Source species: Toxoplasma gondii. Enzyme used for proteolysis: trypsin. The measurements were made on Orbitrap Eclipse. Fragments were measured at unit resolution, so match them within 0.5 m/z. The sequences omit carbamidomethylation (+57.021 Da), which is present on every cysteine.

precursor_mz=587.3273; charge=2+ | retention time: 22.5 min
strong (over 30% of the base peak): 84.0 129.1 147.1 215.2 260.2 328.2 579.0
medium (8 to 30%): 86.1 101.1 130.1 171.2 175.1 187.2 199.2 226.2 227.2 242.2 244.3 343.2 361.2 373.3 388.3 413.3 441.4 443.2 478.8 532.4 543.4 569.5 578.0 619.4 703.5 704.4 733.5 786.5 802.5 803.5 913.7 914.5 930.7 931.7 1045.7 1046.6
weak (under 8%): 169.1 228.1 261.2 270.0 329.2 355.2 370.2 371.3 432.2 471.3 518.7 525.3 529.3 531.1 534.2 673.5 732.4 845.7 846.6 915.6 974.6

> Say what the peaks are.
imm. L/I (86.1), a1 (101.1), y1-H2O (129.1), y1 (147.1), b2-H2O (226.2), y2-H2O (242.2), b2 (244.3), y2 (260.2), b3-NH3 (355.2), y3-H2O (370.2), y3-NH3 (371.3), y3 (388.3), a4 (443.2), b4 (471.3), b6 (673.5), y6 (703.5), b7 (786.5), y7 (802.5), b8 (914.5), b8 M+1 (915.6), y8 (930.7), y8 M+1 (931.7), y9 (1045.7), y9 M+1 (1046.6)

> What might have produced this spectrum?
KDQVDSLQLK
Confidence: 99%

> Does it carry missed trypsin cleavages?
The peptide has 1, after K1.

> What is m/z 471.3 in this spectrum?
The identity of the m/z 471.3 peak is b4: the first 4 residues (KDQV), charge 1+.

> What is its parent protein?
Transmembrane protein (TGME49_238100, A0A125YUL0), residues 163 to 172.